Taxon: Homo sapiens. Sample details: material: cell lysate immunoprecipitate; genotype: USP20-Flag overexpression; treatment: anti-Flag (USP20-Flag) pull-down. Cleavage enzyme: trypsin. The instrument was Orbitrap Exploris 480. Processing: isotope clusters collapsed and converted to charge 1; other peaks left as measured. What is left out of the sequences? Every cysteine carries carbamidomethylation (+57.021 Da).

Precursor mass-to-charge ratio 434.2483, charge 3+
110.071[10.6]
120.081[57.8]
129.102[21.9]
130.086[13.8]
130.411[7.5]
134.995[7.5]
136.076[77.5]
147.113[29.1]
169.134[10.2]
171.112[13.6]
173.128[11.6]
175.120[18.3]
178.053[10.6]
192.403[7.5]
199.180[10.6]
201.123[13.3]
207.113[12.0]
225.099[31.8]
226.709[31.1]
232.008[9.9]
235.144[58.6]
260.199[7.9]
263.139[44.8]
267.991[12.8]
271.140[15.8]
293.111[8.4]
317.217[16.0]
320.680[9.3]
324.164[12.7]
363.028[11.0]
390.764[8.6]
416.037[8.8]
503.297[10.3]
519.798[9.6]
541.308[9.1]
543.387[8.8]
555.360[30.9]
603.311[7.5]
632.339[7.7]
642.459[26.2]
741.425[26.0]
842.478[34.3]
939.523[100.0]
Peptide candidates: {"YVVPTSLSHGIK": "99%"}
Mods: none | Calculated monoisotopic mass: 1299.7187 Da | Precursor mass error: +3.4 ppm | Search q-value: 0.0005 | Protein's organism: Homo sapiens | Neutral mass: 1299.723 Da
Marked peaks:
110.071  H immonium
129.102  y1-H2O
130.086  y1-NH3
136.076  Y immonium
147.113  y1
171.112  internal-GI
173.128  internal-SL-CO
201.123  internal-SL
225.099  internal-SH
235.144  a2
260.199  y2
263.139  b2
317.217  y3
519.798  y10 2+
541.308  y5
741.425  y7
842.478  y8
939.523  y9